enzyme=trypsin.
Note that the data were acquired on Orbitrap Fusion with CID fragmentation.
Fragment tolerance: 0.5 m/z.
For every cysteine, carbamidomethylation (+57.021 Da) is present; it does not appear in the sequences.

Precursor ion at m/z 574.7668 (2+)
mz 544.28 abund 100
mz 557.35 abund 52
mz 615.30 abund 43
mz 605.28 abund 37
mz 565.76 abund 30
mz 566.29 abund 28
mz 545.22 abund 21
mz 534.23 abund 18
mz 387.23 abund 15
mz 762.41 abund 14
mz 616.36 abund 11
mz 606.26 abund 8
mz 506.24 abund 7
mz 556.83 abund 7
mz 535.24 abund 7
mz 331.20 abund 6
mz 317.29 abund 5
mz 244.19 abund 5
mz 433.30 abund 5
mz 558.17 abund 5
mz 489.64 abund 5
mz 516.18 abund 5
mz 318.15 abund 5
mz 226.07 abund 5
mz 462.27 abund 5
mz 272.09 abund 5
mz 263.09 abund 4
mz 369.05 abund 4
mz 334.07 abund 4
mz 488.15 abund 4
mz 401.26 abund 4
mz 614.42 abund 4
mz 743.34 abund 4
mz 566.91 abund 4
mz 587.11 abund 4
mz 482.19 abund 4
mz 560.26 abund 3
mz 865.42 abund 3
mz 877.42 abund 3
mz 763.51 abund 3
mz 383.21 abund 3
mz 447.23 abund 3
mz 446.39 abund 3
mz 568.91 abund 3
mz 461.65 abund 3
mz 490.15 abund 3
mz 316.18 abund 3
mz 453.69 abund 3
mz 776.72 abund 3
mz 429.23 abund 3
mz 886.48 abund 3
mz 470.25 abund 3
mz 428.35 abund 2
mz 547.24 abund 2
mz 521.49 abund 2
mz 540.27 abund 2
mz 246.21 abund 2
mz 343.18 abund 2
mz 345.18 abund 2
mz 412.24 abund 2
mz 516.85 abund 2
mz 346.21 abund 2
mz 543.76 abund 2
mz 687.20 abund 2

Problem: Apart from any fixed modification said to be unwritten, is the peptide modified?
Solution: None to report.

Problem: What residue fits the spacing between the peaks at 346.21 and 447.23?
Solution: With a residue mass of 101.05, threonine (T) matches the gap of 101.02.

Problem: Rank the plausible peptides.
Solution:
1. VGDDFAPTNGR, high

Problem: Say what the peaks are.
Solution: y3 = 346.21 | y4 = 447.23 | y5 = 544.28 | y6 = 615.30 | y7 = 762.41 | y8 = 877.42 | b3 = 272.09 | b4 = 387.23 | b5 = 534.23 | b6 = 605.28 | y4-18 = 429.23 | b5-18 = 516.18 | a3 = 244.19 | a5 = 506.24 | prec-18(2+) = 565.76 | b5 13C = 535.24 | y5 13C = 545.22 | b6 13C = 606.26 | y6 13C = 616.36 | y7 13C = 763.51

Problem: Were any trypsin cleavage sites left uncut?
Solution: Count: 0.

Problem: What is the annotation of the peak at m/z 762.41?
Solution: The peak at m/z 762.41 comes from y7, that is, the last 7 residues (FAPTNGR), charge 1+.

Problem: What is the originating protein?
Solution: Bicarbonate transporter-like transmembrane domain-containing protein (AB1Y20_017310, A0AB34JKX1), residues 270 to 280.

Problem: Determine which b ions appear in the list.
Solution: b3, b4, b5 and b6.